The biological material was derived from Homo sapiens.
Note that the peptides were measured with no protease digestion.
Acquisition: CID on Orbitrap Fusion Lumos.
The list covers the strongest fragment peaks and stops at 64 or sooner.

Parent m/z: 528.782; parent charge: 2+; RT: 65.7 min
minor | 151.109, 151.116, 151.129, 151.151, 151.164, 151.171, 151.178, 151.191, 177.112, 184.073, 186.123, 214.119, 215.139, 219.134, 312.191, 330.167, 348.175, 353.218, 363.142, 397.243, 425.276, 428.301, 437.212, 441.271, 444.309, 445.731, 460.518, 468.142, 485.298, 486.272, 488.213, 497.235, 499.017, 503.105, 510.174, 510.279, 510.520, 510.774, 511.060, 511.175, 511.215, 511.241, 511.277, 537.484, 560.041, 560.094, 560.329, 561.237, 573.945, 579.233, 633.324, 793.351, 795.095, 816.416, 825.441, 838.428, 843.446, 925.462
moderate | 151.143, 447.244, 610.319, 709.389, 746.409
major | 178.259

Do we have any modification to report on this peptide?
No, none.

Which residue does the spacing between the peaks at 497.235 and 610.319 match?
A gap of 113.084 fits leucine or isoleucine (L/I), residue mass 113.084.

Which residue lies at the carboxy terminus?
Leucine or isoleucine, written L/I.

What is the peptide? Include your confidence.
NVPGEIVESL (0.99)

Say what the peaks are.
y2 = 219.134, y3 = 348.175, y4 = 447.244, y5 = 560.329, y8 = 843.446, b2 = 214.119, b5 = 497.235, b6 = 610.319, b7 = 709.389, b8 = 838.428, b9 = 925.462, y3-H2O = 330.167, y8-H2O = 825.441, a2 = 186.123

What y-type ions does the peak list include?
y2, y3, y4, y5 and y8.

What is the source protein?
Beta-casein (CSN2, P02666, Bos taurus), residues 22 to 31.

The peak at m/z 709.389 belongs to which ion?
The peak at m/z 709.389 is assigned to b7, which represents the first 7 residues (NVPGEIV), charge 1+.